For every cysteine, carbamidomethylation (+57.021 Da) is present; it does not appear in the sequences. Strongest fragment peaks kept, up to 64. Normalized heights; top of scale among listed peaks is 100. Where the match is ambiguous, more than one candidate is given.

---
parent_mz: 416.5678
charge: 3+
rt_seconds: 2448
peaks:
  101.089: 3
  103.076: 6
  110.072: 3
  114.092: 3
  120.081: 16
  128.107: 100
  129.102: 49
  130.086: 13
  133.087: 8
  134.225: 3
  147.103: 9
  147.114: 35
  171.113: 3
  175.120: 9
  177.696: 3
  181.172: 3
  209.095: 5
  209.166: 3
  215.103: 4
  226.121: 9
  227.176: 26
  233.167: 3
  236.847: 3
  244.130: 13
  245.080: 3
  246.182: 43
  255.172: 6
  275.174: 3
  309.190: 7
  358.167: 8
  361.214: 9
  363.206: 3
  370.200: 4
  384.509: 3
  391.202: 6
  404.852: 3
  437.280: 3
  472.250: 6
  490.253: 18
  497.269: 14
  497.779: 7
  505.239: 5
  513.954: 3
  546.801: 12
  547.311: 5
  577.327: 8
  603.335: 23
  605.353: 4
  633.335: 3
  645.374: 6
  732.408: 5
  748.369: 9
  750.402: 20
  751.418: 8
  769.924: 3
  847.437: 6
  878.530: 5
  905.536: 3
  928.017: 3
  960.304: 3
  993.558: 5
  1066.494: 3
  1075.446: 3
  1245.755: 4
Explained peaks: 147.114 (y1+ +K); 246.182 (y2+ +V); 361.214 (y3+ +D); 490.253 (y4+ +E); 603.335 (y5+ +L); 750.402 (y6+ +F); 497.269 (y8++ +DK); 546.801 (y9++ +V); 255.172 (b2+ +[+42.0106]-LV); 370.200 (b3+ +D); 645.374 (b5+ +KF); 129.102 (y1-H2O+); 130.086 (y1-NH3+); 472.250 (y4-H2O+); 732.408 (y6-H2O+); 128.107 (a1+); 227.176 (a2+); 215.103 (internal VD); 244.130 (internal DK); 245.080 (internal ED); 391.202 (internal DKF); 120.081 (F immonium)
Candidates:
1. [+42.0106]-LVDKFLEDVK	99%
Elemental formula: C58H94N12O18 | Monoisotopic mass: 1246.6809 Da | Backbone bonds with an ion: 9 of 9 | Taxon: Homo sapiens | Observed mass: 1246.682 Da | Residues whose order the peaks leave open: none

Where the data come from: Taxonomy: Homo sapiens. Digestion enzyme: trypsin. The data were collected using HCD fragmentation.